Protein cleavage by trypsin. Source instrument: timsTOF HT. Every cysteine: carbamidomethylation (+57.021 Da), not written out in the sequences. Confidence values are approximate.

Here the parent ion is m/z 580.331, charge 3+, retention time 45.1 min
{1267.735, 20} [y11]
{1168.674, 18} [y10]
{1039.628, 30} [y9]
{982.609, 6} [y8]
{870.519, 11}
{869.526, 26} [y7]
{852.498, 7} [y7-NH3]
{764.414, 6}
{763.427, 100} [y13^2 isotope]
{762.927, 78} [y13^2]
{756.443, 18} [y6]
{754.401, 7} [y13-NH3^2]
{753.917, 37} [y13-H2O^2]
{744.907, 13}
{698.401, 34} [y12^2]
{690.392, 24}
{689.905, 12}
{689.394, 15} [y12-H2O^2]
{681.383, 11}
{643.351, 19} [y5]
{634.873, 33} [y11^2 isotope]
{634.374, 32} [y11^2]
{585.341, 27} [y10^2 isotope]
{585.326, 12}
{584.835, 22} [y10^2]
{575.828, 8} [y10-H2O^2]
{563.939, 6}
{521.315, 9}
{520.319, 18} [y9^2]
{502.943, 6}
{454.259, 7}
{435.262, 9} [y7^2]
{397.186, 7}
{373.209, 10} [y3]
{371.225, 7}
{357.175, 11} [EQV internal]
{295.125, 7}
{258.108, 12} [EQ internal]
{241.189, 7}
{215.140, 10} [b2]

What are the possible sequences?
TIEQVEGILIRNPEK
Certainty: confident
Other possibilities: none in contention

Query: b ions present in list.
b2.